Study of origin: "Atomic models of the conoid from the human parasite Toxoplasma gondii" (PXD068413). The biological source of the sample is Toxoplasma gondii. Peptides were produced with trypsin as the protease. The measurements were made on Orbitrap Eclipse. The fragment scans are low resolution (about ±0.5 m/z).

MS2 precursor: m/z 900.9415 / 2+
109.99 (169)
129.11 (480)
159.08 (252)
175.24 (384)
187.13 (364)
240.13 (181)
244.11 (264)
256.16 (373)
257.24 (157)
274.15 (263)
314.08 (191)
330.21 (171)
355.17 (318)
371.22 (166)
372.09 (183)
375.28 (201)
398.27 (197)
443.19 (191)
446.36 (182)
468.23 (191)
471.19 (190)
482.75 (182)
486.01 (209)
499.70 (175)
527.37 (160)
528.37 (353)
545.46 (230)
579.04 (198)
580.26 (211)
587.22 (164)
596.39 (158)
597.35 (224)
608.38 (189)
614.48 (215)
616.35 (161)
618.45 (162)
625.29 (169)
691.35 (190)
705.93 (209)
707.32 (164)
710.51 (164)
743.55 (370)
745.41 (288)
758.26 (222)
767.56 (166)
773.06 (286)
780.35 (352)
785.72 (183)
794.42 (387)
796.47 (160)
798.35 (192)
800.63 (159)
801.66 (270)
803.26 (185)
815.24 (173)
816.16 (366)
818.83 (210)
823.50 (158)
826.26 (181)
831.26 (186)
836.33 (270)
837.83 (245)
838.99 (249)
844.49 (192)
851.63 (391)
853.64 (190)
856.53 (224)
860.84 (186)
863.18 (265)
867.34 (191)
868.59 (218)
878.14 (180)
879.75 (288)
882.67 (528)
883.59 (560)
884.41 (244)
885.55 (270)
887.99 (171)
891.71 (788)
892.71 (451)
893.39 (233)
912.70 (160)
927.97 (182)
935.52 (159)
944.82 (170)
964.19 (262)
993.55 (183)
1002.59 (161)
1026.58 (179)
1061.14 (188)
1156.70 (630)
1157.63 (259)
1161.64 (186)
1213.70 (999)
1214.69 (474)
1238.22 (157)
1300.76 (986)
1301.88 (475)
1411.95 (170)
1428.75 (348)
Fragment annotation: 175.24 y1, 375.28 y3, 446.36 y4, 545.46 y5, 616.35 y6, 745.41 y7, 1002.59 y10, 1156.70 y12, 579.04 y12^2, 1213.70 y13, 1300.76 y14, 1428.75 y15, 187.13 b2, 274.15 b3, 856.53 b10, 527.37 y5-18, 256.16 b3-18, 355.17 b4-18, 159.08 a2, 891.71 parent-18^2, 1157.63 y12 isotope, 1214.69 y13 isotope, 1301.88 y14 isotope
Rank 1: SVSVQSGPGGEAEAVAAER, 0.99
Mods: none
Formula: C73H121N23O30
Intensity explained: 33%
Backbone bonds with an ion: 14 of 18
From protein: Autophagy-related cysteine peptidase atg4, putative (TGME49_206450, S8F2H1)
Location: 2391-2409
Neutral mass: 1799.868 Da
Residues the ladder does not order: S1-V2, P8-G9, E11-A12, A17-E18